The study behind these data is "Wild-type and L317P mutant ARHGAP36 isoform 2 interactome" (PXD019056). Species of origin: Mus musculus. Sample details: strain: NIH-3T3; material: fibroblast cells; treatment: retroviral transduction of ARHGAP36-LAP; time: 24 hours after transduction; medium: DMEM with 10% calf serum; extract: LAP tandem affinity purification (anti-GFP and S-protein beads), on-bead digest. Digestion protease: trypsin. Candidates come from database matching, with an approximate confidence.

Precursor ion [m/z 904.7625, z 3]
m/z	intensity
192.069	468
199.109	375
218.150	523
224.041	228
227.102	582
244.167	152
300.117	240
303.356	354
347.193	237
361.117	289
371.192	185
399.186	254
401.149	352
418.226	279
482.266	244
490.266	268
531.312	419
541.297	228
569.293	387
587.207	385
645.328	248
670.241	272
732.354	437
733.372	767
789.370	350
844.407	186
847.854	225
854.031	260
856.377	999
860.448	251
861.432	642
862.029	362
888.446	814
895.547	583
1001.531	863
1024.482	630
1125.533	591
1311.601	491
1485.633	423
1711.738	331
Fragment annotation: 218.150 = y2 +AK, 347.193 = y3 +E, 418.226 = y4 +A, 531.312 = y5 +L, 733.372 = y7 +SD, 861.432 = y8 +Q, 1024.482 = y9 +Y, 1125.533 = y10 +T, 1311.601 = y12 +GE, 1485.633 = y13 +C[+71.0371], 1711.738 = y15 +PE, 856.377 = y15++, 300.117 = b3 +SPD, 399.186 = b4 +V, 569.293 = b6 +GL, 732.354 = b7 +Y, 789.370 = b8 +G, 888.446 = b9 +V, 1001.531 = b10 +I, 844.407 = y8-NH3, 847.854 = y15-NH3++, 371.192 = a4, 541.297 = a6, 860.448 = a9, 199.109 = internal PE-CO, 227.102 = internal PE, 361.117 = internal EC[+71.0371]G, 401.149 = internal PEC[+71.0371], 587.207 = internal PEC[+71.0371]GE
Interpretation: SPDVGLYGVIPEC[+71.0371]GETYQSDLAEAK, high
Precursor error: +0.8 ppm
Share of listed intensity explained: 79%
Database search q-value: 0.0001
Species: Mus musculus